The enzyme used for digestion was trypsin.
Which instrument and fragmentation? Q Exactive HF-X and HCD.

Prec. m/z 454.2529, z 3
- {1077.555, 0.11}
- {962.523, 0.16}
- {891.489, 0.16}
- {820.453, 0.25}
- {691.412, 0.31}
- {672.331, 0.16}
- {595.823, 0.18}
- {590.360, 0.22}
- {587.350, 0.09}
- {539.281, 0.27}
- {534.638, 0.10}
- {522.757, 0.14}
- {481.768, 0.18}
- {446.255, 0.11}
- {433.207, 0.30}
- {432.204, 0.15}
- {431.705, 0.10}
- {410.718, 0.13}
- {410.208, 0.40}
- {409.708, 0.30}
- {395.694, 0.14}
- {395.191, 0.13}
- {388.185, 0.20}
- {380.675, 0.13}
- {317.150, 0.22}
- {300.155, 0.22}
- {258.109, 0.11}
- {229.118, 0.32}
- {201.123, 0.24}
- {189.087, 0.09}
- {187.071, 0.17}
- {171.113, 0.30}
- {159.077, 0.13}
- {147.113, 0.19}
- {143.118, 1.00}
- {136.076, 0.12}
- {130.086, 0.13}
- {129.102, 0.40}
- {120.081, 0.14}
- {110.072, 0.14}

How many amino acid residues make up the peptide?
The peptide has 13 residues.

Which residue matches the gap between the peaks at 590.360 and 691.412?
Spacing 101.052 -> threonine (T), residue mass 101.048.

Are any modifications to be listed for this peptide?
No reportable modification.

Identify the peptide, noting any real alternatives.
* AVIDAAETSSLRK | very high, 99%

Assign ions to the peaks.
129.102 y1-H2O; 130.086 y1-NH3; 143.118 a2; 147.113 y1; 159.077 internal DA-CO; 171.113 b2; 187.071 internal DA; 189.087 internal TS; 201.123 internal SL; 229.118 internal ID; 258.109 internal DAA; 300.155 internal IDA; 481.768 y9++; 539.281 y10++; 590.360 y5; 595.823 y11++; 691.412 y6; 820.453 y7; 891.489 y8; 962.523 y9; 1077.555 y10

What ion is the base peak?
The ion observed at m/z 143.118 is a2. It represents the first 2 residues (AV), charge 1+, minus CO.